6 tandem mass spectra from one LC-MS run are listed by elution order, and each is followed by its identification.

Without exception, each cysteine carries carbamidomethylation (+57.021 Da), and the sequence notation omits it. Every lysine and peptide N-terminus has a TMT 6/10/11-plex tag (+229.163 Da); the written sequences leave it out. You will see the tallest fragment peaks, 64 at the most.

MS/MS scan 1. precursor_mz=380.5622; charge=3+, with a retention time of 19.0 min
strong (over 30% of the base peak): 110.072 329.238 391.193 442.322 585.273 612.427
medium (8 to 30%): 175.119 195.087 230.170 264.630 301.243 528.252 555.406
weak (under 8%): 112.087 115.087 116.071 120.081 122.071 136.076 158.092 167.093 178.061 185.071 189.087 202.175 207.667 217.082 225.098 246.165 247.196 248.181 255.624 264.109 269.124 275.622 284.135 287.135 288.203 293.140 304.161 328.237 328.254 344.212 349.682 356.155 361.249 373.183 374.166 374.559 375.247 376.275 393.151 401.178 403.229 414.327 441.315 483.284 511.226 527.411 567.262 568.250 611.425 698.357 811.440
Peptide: VILGHSER
Match confidence: 99%
Competing matches: none
Modifications: only the fixed ones; Molecular formula: C47[13C]4H87N14[15N]O14; Intensity explained: 90%; Backbone bonds with an ion: 7 of 7; From protein: Triosephosphate isomerase (E2IQA7); Termini: one end was not made by the enzyme; Order taken from the database: none
Annotation:
ion	m/z
y1	175.12
y2	304.16
y3	391.19
y4	528.25
y4^2	264.63
y5	585.27
y5^2	293.14
y6	698.36
y6^2	349.68
y7	811.44
b1	329.24
b2	442.32
b3	555.41
b4	612.43
b5^2	375.25
b7^2	483.28
y1-NH3	158.09
y2-NH3	287.14
y3-H2O	373.18
y3-NH3	374.17
y4-NH3	511.23
y4-H2O^2	255.62
y5-H2O	567.26
y5-NH3	568.25
y5-H2O^2	284.14
a1	301.24
a2	414.33
a3	527.41
parent-H2O^3	374.56
internal GH-CO	167.09
internal SE-CO	189.09
internal GH	195.09
internal SE	217.08
internal HS	225.10
Imm-H	110.07
Imm-R-NH3	112.09
intact tag	230.17

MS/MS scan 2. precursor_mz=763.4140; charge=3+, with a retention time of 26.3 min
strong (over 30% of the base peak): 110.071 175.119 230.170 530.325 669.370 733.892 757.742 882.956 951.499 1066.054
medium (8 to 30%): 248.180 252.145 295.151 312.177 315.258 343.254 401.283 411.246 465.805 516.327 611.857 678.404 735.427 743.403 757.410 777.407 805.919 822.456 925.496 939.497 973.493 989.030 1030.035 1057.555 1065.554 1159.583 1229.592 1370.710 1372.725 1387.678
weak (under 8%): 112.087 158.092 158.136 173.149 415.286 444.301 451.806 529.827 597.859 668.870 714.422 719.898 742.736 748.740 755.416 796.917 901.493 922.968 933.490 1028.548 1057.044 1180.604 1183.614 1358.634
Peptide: ITKEEYDESGPGIVHR
Match confidence: 99%
Competing matches: none
Modifications: only the fixed ones; Molecular formula: C95[13C]8H164N24[15N]2O32; Intensity explained: 75%; Backbone bonds with an ion: 14 of 15; From protein: Skeletal muscle actin 1 (ActSK1, A0A0B5J9E4); Termini: one end was not made by the enzyme; Order taken from the database: P11-G12
Annotation:
ion	m/z
y1	175.12
y2	312.18
y3	411.25
y6	678.40
y7	735.43
y8	822.46
y9	951.50
y11	1229.59
y12	1358.63
y14^2	922.97
y15^2	973.49
b1	343.25
b2	444.30
b3^2	401.28
b4^2	465.81
b5^2	530.33
b6^2	611.86
b7^2	669.37
b8^2	733.89
b9^2	777.41
b10^2	805.92
b12^2	882.96
b13^2	939.50
b14^2	989.03
b15^2	1057.56
y1-NH3	158.09
y2-NH3	295.15
y9-H2O	933.49
b10-H2O^2	796.92
a1	315.26
parent-H2O^3	757.41
parent-NH3^3	757.74
Imm-H	110.07
Imm-R-NH3	112.09
intact tag	230.17

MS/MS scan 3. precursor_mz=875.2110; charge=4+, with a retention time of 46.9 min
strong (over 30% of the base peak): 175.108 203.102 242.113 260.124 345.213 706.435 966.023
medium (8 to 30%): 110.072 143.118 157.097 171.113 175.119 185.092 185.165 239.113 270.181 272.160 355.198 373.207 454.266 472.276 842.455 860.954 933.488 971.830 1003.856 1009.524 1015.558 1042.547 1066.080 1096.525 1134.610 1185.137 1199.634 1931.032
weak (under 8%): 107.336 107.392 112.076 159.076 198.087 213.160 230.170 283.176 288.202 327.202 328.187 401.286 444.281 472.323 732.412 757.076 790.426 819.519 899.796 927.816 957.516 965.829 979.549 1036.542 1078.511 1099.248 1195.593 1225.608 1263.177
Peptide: TTGIVLDTGDGVTHTVPIYEGYCLPHAILR
Match confidence: 90%
Competing matches: none
Modifications: only the fixed ones; Molecular formula: C154[13C]4H250N39[15N]O47S; Intensity explained: 12%; Backbone bonds with an ion: 9 of 29; From protein: Skeletal muscle actin 1 (ActSK1, A0A0B5J9E4); Order taken from the database: T1-G3, I4-E20, G21-Y22, P25-H26
Annotation:
ion	m/z
y1	175.12
y2	288.20
y3	401.29
y4	472.32
y6	706.44
y7	819.52
y8	979.55
y10	1199.63
y27^3	1003.86
y22-H2O^2	1225.61
Imm-H	110.07
intact tag	230.17

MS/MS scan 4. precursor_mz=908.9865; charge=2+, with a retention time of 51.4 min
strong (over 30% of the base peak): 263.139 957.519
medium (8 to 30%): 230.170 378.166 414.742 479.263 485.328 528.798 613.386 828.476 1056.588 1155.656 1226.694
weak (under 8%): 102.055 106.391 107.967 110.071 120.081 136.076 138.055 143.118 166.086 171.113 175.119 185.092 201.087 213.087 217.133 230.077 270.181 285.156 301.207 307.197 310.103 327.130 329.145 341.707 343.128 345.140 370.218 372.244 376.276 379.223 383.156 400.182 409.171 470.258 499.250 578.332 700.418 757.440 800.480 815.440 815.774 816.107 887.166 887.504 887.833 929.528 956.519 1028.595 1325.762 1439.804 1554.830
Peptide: AALQSGAEVVAVNDPF
Match confidence: 99%
Competing matches: none
Modifications: only the fixed ones; Molecular formula: C78[13C]4H130N19[15N]O26; Intensity explained: 77%; Backbone bonds with an ion: 15 of 15; From protein: Glyceraldehyde-3-phosphate dehydrogenase (D7RF64); Termini: one end was not made by the enzyme; Order taken from the database: none
Annotation:
ion	m/z
y1	166.09
y2	263.14
y3	378.17
b1	301.21
b2	372.24
b3	485.33
b4	613.39
b5	700.42
b6	757.44
b7	828.48
b8	957.52
b9	1056.59
b10	1155.66
b11	1226.69
b12	1325.76
b13	1439.80
b14	1554.83
a7	800.48
a8	929.53
a9	1028.60
internal VA-CO	143.12
internal VA	171.11
internal DP-CO	185.09
internal AE	201.09
internal DP	213.09
internal ND	230.08
internal VVA	270.18
internal AVN	285.16
internal NDP	327.13
internal VND	329.15
internal SGAE	345.14
internal AVND	400.18
Imm-E	102.06
Imm-F	120.08
intact tag	230.17

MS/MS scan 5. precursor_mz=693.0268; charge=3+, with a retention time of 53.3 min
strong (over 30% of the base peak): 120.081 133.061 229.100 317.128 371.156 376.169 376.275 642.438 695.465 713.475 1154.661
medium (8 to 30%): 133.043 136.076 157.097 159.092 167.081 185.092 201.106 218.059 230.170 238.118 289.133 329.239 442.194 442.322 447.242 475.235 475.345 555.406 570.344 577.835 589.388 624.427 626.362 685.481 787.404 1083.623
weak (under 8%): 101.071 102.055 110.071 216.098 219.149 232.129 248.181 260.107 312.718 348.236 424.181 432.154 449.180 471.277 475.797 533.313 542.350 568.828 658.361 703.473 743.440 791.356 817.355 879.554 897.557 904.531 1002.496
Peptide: VIISAPSADAPMFVCGVN
Match confidence: 99%
Competing matches: none
Modifications: only the fixed ones; Molecular formula: C89[13C]4H150N21[15N]O27S2; Intensity explained: 74%; Backbone bonds with an ion: 11 of 17; From protein: Glyceraldehyde-3-phosphate dehydrogenase (D7RF64); Termini: one end was not made by the enzyme; Order taken from the database: P6-S7, A8-D9, P11-V14, C15-G16
Annotation:
ion	m/z
y1	133.06
y2	232.13
y4	449.18
b1	329.24
b2	442.32
b3	555.41
b4	642.44
b5	713.48
b7	897.56
b9	1083.62
b10	1154.66
y4-NH3	432.15
b4-H2O	624.43
b5-H2O	695.47
b7-H2O	879.55
a5	685.48
internal GV	157.10
internal PS-H2O	167.08
internal PS	185.09
internal PM-CO	201.11
internal CG	218.06
internal PM	229.10
internal VC	260.11
internal VCG	317.13
internal PSAD	371.16
internal PMF	376.17
internal PSADA	442.19
internal PMFV	475.24
Imm-F	120.08
Imm-C(cam)	133.04
intact tag	230.17

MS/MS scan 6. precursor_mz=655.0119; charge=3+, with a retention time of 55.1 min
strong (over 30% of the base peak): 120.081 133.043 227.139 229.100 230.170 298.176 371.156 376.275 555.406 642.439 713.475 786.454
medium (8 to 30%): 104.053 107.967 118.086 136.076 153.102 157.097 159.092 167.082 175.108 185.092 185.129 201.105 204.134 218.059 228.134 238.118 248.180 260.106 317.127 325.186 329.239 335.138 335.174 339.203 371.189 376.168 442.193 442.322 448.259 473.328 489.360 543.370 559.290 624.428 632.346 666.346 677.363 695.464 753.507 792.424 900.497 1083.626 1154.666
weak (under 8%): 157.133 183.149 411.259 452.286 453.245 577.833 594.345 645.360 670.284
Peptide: VIISAPSADAPMFVCGV
Match confidence: 99%
Competing matches: none
Modifications: only the fixed ones; Molecular formula: C85[13C]4H144N19[15N]O25S2; Intensity explained: 46%; Backbone bonds with an ion: 10 of 16; From protein: Glyceraldehyde-3-phosphate dehydrogenase (D7RF64); Termini: one end was not made by the enzyme; Order taken from the database: P6-D9, P11-V14
Annotation:
ion	m/z
y1	118.09
y2	175.11
y3	335.14
b1	329.24
b2	442.32
b3	555.41
b4	642.44
b5	713.48
b9	1083.63
b10	1154.67
y2-H2O	157.10
y3-H2O	317.13
b4-H2O	624.43
b5-H2O	695.46
internal PSAD	371.16
internal PMF	376.17
internal PSADA	442.19
Imm-M	104.05
Imm-F	120.08
Imm-C(cam)	133.04
intact tag	230.17

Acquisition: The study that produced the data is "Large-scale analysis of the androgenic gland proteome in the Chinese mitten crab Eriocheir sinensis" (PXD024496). Species sampled: Eriocheir sinensis. Conditions of this sample: material: androgenic gland. Cleaved with trypsin. The instrument was Q Exactive HF, and the fragmentation method was HCD.